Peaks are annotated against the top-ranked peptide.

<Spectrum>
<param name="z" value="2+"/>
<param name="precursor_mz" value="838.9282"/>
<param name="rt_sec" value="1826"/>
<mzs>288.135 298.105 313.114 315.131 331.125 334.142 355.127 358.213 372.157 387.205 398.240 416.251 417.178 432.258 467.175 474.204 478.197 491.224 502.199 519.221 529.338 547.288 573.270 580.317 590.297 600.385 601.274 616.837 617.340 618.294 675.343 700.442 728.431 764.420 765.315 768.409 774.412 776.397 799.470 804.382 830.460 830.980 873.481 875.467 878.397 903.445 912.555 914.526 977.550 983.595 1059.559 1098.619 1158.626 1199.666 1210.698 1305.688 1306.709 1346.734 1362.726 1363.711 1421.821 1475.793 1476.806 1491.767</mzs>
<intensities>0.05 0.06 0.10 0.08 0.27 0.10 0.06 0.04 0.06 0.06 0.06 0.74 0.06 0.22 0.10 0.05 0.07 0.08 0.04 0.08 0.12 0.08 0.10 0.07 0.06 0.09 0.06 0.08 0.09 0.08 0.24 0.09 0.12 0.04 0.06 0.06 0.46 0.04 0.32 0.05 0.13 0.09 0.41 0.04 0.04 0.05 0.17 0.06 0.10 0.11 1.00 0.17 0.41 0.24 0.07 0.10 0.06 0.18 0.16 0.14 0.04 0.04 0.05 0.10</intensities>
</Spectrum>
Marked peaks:
* 416.251 = y4+
* 799.470 = y8+
* 331.125 = b3+
* 1199.666 = y12+
* 1346.734 = y13+
* 912.555 = y9+
* 1098.619 = y11+
* 529.338 = y5+
* 728.431 = y7+
* 983.595 = y10+
* 313.114 = b3-H2O+
* 478.197 = b4+
* 398.240 = y4-H2O+
* 765.315 = b7+
* 1476.806 = y14+ 13C
* 1475.793 = y14+
* 878.397 = b8+
Assignment: NSEFTDALAQALPTAK
Assignment confidence: high, 99%
Modifications: none | Chemical formula: C73H117N19O26 | Error: +0.1 ppm | Share of listed intensity explained: 33% | Backbone bonds with an ion: 10 of 15 | Neutral mass: 1675.842 Da | Order not shown by the fragments: N1-S2, Q10-A11, P13-K16

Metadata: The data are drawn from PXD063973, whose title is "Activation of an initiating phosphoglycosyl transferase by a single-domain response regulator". Sample: Myxococcus xanthus DK 1622. Sample conditions: strain: DK1622 background; material: cells. The digestion used trypsin. The mass spectrometer used was Orbitrap Exploris 480, with HCD as the fragmentation method.